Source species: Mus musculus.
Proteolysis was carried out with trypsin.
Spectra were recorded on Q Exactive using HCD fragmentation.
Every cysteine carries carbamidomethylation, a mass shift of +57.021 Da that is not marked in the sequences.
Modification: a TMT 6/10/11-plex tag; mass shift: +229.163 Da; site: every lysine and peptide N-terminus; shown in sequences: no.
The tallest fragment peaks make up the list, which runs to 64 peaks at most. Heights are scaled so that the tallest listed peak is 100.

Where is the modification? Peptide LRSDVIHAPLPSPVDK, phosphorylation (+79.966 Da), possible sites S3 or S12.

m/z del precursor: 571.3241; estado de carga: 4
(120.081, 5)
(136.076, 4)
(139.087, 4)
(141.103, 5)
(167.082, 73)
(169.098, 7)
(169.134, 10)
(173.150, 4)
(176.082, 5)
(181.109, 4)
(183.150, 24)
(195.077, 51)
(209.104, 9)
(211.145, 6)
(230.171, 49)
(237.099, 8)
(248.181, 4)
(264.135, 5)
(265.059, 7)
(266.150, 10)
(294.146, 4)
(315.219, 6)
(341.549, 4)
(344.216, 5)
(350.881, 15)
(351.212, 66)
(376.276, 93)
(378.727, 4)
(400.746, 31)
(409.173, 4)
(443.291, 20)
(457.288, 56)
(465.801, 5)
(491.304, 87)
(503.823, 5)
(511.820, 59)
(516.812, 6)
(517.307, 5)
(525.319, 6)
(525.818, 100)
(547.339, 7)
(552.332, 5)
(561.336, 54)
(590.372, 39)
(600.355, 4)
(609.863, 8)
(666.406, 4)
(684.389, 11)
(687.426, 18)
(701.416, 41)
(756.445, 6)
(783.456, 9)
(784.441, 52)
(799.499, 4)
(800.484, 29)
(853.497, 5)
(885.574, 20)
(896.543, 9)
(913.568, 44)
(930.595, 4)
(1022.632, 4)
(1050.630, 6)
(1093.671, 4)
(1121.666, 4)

The ion evidence from b4(2+) at 351.212, b6(2+) at 457.288 and b7(2+) at 525.818 matches a modified S12 and not a modification on S3. With the modification at S12, the peptide reads LRSDVIHAPLPS[+79.9663]PVDK.

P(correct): 99%
Ion assignments: {"b7(2+)": 525.818, "y1": 376.276, "y2": 491.304, "b4(2+)": 351.212, "b6(2+)": 457.288, "b8(2+)": 561.336, "whole tag": 230.171, "b6": 913.568, "b4": 701.416, "y3": 590.372, "b5(2+)": 400.746, "b5": 800.484, "internal PL-CO": 183.150, "a6": 885.574, "y4": 687.426, "b7(3+)": 350.881, "b4-NH3": 684.389, "b6-NH3": 896.543, "internal HA": 209.104, "b5-NH3": 783.456, "b9(2+)": 609.863, "internal PS[+79.9663]": 265.059, "internal AP": 169.098, "y5-H3PO4": 756.445, "b7-H2O(2+)": 516.812, "b7": 1050.630, "internal PL": 211.145, "internal AP-CO": 141.103, "y6-H3PO4": 853.497, "b8-H2O(2+)": 552.332, "b7-NH3(2+)": 517.307, "y4(2+)": 344.216, "a8": 1093.671, "b10(2+)": 666.406, "b8": 1121.666, "a7": 1022.632, "internal HA-CO": 181.109, "y5-H3PO4(2+)": 378.727}